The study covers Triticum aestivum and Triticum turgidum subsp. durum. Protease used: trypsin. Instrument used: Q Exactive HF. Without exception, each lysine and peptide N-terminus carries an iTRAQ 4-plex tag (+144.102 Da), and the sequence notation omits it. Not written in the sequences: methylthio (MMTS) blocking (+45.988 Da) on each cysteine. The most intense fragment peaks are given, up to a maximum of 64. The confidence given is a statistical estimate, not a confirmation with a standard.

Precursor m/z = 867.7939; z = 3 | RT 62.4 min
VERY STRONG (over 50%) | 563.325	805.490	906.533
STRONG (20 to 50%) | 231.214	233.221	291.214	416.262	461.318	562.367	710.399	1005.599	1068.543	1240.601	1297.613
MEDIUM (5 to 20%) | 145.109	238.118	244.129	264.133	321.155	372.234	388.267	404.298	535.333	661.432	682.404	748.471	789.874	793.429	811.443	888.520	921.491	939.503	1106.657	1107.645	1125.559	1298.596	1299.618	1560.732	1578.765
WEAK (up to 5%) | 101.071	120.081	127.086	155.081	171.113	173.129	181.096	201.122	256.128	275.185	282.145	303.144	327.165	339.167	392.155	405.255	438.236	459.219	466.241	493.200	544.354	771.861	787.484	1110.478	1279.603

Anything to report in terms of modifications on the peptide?
No, nothing to report.

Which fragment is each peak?
101.071 imm. Q | 120.081 imm. F | 127.086 int. GP-CO | 145.109 tag ion | 155.081 int. GP | 171.113 int. GL | 173.129 int. TV-CO | 201.122 int. TV | 238.118 int. GPT-H2O | 244.129 int. GSV | 256.128 int. GPT | 275.185 a2 | 291.214 y1 | 388.267 a3 | 404.298 y2 | 416.262 b3 | 461.318 y3 | 535.333 a4 | 544.354 y4-H2O | 562.367 y4 | 563.325 b4 | 661.432 y5 | 682.404 a5 | 710.399 b5 | 748.471 y6 | 787.484 y7-H2O | 793.429 b6-H2O | 805.490 y7 | 811.443 b6 | 888.520 y8-H2O | 906.533 y8 | 921.491 b7-H2O | 939.503 b7 | 1005.599 y9 | 1068.543 b8 | 1106.657 y10 | 1125.559 b9 | 1240.601 b10 | 1279.603 b11-H2O | 1297.613 b11 | 1578.765 b14-H2O

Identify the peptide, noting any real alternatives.
GTIFFTQEGDGPTTVTGSVTGLK 99%

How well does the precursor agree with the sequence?
The calculated m/z equals 867.7932; accordingly, the error equals +0.8 ppm.

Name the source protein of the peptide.
Superoxide dismutase [Cu-Zn] (TRITD_2Bv1G043230, A0A9R1PFM4, Triticum turgidum), residues 16 to 38.